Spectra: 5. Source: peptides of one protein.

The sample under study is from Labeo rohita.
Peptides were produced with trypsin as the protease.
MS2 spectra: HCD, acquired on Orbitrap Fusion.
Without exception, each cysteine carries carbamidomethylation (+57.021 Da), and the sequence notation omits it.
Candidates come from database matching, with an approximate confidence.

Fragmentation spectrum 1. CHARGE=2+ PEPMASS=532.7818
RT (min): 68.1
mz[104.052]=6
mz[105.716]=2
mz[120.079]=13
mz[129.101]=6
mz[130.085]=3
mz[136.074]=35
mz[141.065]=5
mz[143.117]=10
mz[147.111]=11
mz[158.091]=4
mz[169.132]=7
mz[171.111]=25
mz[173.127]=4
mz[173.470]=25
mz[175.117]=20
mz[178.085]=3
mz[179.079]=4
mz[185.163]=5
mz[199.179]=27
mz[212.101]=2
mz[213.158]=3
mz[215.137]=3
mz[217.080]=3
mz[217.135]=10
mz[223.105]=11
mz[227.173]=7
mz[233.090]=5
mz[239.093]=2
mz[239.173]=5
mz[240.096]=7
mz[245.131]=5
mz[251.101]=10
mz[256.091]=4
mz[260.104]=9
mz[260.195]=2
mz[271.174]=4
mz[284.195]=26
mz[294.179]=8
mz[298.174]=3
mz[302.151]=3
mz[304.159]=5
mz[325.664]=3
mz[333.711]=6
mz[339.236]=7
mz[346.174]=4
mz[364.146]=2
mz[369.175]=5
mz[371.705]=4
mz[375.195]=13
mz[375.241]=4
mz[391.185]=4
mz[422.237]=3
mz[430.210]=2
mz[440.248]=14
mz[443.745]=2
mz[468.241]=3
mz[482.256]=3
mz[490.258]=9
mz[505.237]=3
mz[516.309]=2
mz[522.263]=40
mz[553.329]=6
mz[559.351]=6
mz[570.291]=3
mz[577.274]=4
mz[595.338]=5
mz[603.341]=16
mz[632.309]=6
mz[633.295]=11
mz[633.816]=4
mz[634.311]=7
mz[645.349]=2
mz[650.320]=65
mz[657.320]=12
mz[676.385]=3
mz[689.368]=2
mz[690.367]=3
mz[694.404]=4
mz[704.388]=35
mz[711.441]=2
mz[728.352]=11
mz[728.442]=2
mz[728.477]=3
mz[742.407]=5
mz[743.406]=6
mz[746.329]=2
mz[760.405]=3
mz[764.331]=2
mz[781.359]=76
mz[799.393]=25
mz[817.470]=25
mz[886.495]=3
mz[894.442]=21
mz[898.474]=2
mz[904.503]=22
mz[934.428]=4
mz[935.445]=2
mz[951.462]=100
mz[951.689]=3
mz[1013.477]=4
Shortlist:
- IGLMQFAER (confidence 99%)
Identified fragments:
951.462	y8
781.359	y6
650.320	y5
522.263	y4
284.195	b3
171.111	b2
894.442	y7
175.117	y1
120.079	imm F
375.195	y3
633.295	y5-NH3
143.117	a2
217.135	internal LM-CO
260.104	internal MQ
104.052	imm M
632.309	y5-H2O
245.131	internal LM
304.159	y2
391.185	y6 2+
934.428	y8-NH3
158.091	y1-NH3
302.151	internal GLM
505.237	y4-NH3
325.664	y5 2+
764.331	y6-NH3
430.210	internal GLMQ

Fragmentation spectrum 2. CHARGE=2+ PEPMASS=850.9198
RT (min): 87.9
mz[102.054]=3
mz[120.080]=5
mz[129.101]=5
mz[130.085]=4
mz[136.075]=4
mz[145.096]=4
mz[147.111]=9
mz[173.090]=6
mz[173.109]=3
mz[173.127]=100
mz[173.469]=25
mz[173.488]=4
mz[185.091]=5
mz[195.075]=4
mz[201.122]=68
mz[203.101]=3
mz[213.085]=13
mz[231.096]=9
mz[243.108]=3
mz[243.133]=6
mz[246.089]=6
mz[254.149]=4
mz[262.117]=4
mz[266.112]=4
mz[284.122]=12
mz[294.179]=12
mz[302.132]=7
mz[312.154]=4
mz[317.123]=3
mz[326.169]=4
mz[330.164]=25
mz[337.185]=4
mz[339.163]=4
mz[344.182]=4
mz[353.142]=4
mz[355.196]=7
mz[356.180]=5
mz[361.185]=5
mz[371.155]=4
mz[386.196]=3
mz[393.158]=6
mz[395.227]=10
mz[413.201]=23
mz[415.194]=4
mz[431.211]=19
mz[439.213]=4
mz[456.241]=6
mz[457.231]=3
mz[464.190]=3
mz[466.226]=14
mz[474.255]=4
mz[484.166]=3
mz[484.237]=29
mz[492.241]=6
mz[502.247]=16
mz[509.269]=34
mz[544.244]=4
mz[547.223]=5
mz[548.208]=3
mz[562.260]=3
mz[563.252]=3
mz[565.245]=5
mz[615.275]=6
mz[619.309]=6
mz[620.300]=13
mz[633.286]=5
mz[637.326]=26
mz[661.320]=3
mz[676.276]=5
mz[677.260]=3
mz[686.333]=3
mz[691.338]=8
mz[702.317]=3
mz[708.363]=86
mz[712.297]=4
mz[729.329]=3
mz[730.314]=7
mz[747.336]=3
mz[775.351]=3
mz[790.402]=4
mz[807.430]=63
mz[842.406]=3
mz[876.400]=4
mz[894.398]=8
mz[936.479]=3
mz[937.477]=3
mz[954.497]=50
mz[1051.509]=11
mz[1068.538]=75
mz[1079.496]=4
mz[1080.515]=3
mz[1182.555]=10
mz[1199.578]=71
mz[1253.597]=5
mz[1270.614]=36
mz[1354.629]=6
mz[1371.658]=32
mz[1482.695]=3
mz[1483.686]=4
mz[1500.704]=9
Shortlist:
- SLETAMNFVAQNTFK (confidence 99%)
Identified fragments:
173.127	a2
708.363	y6
1068.538	y9
1199.578	y10
201.122	b2
807.430	y7
954.497	y8
1270.614	y11
509.269	y4
1371.658	y12
484.237	b5-H2O
637.326	y5
330.164	b3
413.201	b4-H2O
431.211	b4
502.247	b5
213.085	internal ET-H2O
620.300	y5-NH3
294.179	y2
284.122	internal ETA-H2O
1051.509	y9-NH3
395.227	y3
1182.555	y10-NH3
1500.704	y13
231.096	internal ET
147.111	y1
894.398	b8
691.338	y6-NH3
302.132	internal ETA
243.133	internal LE
1354.629	y12-NH3
619.309	y5-H2O
615.275	b6-H2O
246.089	internal MN
393.158	internal MNF
492.241	y4-NH3
173.090	internal TA
120.080	imm F
633.286	b6
1253.597	y11-NH3
129.101	y1-H2O
361.185	internal NFV
130.085	y1-NH3
312.154	b3-H2O
790.402	y7-NH3
1483.686	y13-NH3
474.255	a5
344.182	internal LET
145.096	internal TA-CO
262.117	internal NF
326.169	internal LET-H2O
842.406	parent-NH3 2+
102.054	imm E
203.101	internal ET-CO
686.333	y12 2+
747.336	b7
317.123	internal AMN
1482.695	y13-H2O
464.190	internal AMNF
937.477	y8-NH3
243.108	internal QN
936.479	y8-H2O

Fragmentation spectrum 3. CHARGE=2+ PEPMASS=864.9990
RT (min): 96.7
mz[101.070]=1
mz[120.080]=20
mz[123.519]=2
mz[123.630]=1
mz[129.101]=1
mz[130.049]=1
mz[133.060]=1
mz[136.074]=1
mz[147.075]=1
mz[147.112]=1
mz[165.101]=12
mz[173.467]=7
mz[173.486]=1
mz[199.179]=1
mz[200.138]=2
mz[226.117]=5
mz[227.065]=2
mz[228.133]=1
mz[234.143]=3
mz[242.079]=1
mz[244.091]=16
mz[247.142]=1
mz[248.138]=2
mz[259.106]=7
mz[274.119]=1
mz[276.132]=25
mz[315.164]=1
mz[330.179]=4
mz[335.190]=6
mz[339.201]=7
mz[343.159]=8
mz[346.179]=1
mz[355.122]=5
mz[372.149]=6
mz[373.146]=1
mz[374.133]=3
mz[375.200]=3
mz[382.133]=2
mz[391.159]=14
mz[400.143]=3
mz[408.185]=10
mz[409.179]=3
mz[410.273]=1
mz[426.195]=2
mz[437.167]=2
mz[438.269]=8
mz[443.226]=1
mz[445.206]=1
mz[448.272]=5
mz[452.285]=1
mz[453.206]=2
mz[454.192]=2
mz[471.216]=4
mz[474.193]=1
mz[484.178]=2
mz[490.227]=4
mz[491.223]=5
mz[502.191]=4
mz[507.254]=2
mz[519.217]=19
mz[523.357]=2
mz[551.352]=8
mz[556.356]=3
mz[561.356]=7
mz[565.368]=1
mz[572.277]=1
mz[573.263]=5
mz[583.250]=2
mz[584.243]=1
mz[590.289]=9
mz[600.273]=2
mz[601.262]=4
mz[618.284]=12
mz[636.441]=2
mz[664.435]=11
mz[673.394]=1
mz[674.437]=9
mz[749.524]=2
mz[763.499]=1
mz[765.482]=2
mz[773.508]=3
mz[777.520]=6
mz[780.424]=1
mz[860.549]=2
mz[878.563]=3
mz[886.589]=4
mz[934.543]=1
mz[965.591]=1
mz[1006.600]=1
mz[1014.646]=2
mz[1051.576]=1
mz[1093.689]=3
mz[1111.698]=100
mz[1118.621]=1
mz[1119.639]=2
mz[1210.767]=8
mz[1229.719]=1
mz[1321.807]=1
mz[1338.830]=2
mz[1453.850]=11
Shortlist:
- FQDQVPQLVLLLTSK (confidence 99%)
Identified fragments:
1111.698	y10
276.132	b2
120.080	imm F
519.217	b4
244.091	internal QD
391.159	b3
618.284	b5
664.435	internal PQLVLL
1453.850	y13
590.289	a5
674.437	y6
1210.767	y11
343.159	internal DQV
551.352	internal PQLVL
438.269	internal VPQL
339.201	internal PQL
561.356	y5
259.106	b2-NH3
372.149	internal QDQ
335.190	y3
448.272	y4
491.223	a4
226.117	internal PQ
502.191	b4-NH3
471.216	internal QDQV
601.262	b5-NH3
886.589	y8
1093.689	y10-H2O
773.508	y7
556.356	y10 2+
234.143	y2
374.133	b3-NH3
600.273	b5-H2O
1338.830	y12
1014.646	y9
200.138	internal QV-CO
248.138	a2
1321.807	y12-NH3
129.101	y1-H2O
228.133	internal QV
147.112	y1
373.146	b3-H2O
101.070	imm Q

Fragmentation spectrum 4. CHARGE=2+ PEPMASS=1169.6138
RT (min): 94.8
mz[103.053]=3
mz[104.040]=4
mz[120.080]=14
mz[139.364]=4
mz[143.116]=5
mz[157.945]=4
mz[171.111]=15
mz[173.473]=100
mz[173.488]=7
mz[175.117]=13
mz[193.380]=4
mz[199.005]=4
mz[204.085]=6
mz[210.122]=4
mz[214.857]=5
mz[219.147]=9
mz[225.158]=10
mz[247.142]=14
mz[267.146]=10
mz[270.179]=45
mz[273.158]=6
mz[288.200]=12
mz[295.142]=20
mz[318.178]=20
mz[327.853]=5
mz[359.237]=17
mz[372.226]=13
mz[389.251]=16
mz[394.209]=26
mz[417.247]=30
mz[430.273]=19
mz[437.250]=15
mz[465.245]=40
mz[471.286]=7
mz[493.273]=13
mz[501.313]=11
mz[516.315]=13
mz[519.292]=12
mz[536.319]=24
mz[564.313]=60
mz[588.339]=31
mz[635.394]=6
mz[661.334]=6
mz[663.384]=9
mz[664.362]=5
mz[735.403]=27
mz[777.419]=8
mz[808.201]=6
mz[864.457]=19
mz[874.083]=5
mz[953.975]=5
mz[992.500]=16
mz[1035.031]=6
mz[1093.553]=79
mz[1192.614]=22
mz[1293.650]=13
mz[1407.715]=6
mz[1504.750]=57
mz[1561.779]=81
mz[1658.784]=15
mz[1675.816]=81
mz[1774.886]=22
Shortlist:
- VAVFFVNGPNTVTQEFSAAALR (confidence 99%)
Identified fragments:
1675.816	y16
1561.779	y15
1093.553	y10
564.313	b5
1504.750	y14
270.179	b3
465.245	internal AVFF
588.339	y6
417.247	b4
735.403	y7
394.209	internal VFF
536.319	a5
1774.886	y17
1192.614	y11
318.178	internal AVF
295.142	internal FF
864.457	y8
430.273	y4
359.237	y3
992.500	y9
389.251	a4
1658.784	y16-NH3
171.111	b2
120.080	imm F
247.142	internal VF
1293.650	y12
493.273	internal VFFV
175.117	y1
288.200	y2
501.313	y5
267.146	internal FF-CO
219.147	internal VF-CO
663.384	b6
777.419	b7
1407.715	y13
1035.031	y19 2+
143.116	a2

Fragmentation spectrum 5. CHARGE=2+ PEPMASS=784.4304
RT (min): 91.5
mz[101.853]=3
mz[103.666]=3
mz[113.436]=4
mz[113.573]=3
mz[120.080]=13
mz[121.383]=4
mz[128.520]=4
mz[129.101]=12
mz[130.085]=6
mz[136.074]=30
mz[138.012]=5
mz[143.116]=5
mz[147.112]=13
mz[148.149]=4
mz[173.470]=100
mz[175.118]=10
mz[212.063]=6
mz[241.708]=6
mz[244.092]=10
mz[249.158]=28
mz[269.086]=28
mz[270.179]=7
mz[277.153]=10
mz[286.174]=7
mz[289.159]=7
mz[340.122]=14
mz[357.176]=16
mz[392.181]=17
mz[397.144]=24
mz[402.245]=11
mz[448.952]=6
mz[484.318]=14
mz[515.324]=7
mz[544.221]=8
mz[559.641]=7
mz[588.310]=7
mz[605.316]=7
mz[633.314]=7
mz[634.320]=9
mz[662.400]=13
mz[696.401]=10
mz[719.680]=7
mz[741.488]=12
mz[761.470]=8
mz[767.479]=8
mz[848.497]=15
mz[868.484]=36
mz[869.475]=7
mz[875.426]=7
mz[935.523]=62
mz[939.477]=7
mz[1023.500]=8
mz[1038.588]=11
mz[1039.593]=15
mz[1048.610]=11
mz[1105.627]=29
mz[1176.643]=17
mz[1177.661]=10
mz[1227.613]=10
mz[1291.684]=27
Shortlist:
- LYDAGISSVFLLNR (confidence 99%)
Identified fragments:
935.523	y8
136.074	imm Y
1105.627	y10
249.158	a2
1291.684	y12
392.181	b3
1176.643	y11
357.176	internal DAGI
848.497	y7
662.400	y5
120.080	imm F
1048.610	y9
402.245	y3
244.092	internal DAG
175.118	y1
277.153	b2
761.470	y6
289.159	y2
515.324	y4
633.314	b6

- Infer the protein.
  Collagen alpha-3(VI) chain-like protein (ROHU_018803, A0A498NB91).